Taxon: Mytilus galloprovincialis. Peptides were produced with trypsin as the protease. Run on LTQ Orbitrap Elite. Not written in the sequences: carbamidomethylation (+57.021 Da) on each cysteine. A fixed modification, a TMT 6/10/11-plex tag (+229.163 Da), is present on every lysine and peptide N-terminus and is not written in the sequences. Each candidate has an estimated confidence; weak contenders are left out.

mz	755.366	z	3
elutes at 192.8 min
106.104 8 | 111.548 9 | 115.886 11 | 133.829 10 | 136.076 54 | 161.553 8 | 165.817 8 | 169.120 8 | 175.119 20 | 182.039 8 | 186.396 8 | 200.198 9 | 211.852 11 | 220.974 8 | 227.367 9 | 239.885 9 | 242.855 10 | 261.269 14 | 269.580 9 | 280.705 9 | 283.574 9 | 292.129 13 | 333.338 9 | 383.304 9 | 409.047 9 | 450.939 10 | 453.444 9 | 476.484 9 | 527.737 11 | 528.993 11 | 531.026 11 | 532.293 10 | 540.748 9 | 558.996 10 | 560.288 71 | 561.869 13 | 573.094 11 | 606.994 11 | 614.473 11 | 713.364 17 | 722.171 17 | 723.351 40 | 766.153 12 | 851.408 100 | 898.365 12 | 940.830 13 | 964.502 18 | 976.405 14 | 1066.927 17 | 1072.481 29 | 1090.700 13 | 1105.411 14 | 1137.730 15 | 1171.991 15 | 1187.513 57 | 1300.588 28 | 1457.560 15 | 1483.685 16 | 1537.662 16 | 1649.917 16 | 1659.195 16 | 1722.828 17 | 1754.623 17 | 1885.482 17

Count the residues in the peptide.
It has 16 residues.

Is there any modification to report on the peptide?
No, there is none to report.

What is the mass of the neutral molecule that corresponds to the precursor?
That works out to 2263.076 Da: (m/z − 1.00728) × 3.

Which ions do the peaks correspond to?
175.119 [y1 +R], 713.364 [y5], 1072.481 [y8 +CAQ], 1187.513 [y9 +D], 1300.588 [y10 +I], 560.288 [b3 +SNE], 723.351 [b4 +Y], 851.408 [b5 +Q], 964.502 [b6 +L], 527.737 [y8-H2O^2+], 532.293 [a3], 292.129 [int. YQ], 136.076 [imm Y]

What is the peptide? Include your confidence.
SNEYQLIDCAQYFLDR
Est. probability: 99%
Also possible: none

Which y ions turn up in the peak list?
y1, y5, y8, y9 and y10.

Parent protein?
Guanine nucleotide-binding protein G(s) subunit alpha (MGAL_10B058888, A0A8B6HDX4), residues 152 to 167.